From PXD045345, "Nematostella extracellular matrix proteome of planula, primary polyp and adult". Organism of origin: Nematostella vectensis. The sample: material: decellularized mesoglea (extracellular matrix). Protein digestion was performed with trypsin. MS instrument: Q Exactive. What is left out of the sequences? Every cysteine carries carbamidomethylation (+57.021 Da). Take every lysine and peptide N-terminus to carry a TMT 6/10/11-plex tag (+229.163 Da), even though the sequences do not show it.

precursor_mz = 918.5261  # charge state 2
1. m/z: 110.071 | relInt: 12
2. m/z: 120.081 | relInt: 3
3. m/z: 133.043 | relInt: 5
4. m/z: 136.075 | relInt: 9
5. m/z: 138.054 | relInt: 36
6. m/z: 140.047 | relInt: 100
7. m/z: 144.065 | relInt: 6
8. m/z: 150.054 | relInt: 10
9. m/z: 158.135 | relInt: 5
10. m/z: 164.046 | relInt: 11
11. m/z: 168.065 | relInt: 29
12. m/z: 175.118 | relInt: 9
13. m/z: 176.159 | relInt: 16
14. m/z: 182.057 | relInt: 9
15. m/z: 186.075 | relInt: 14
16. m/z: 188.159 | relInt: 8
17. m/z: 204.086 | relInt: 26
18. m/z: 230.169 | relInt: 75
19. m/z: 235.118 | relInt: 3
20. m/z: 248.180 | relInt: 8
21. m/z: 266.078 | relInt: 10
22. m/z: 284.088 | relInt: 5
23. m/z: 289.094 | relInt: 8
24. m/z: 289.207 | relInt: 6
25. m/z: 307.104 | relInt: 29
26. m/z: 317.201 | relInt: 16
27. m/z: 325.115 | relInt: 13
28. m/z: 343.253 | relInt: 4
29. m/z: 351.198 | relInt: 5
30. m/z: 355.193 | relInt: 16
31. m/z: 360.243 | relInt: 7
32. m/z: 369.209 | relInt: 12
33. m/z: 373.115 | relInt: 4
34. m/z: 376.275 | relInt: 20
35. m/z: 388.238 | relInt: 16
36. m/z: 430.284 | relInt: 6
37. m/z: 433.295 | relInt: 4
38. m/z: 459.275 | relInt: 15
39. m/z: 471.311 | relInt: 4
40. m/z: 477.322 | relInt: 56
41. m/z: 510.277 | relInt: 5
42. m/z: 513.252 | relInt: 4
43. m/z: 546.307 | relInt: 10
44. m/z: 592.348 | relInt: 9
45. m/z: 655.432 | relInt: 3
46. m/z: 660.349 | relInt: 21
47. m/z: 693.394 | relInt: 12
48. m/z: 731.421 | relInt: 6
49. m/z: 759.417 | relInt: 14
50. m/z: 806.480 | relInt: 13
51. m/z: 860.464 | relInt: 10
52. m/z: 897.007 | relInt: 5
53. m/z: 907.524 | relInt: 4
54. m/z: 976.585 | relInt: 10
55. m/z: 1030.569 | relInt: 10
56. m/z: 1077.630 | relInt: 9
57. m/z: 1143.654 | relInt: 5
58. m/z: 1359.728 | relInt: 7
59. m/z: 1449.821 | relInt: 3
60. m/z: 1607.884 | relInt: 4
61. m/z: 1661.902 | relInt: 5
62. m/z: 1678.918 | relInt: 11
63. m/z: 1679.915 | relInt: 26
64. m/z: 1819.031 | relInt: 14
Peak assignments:
- cleaved tag, 230.169
- y2, 477.322
- b5, 660.349
- y1, 376.275
- b2, 388.238
- b1, 317.201
- b3, 459.275
- b6, 759.417
- y5, 806.480
- y4, 693.394
- y7, 976.585
- b7, 860.464
- b4, 546.307
- b9, 1030.569
- y8, 1077.630
- y3, 592.348
- a2, 360.243
- b12, 1359.728
- a6, 731.421
- a1, 289.207
- b10, 1143.654
Suggested sequence: SAASNVTGILTDTK
Confidence: 0.99
PTMs: only the fixed ones; Chemical formula: C73[13C]8H140N18[15N]2O27; Calculated monoisotopic mass: 1835.0406 Da; Error: -1.6 ppm; Share of listed intensity explained: 40%; Bond coverage: 12 of 13; Neutral mass: 1835.038 Da; Peptide ends: one end was not made by the enzyme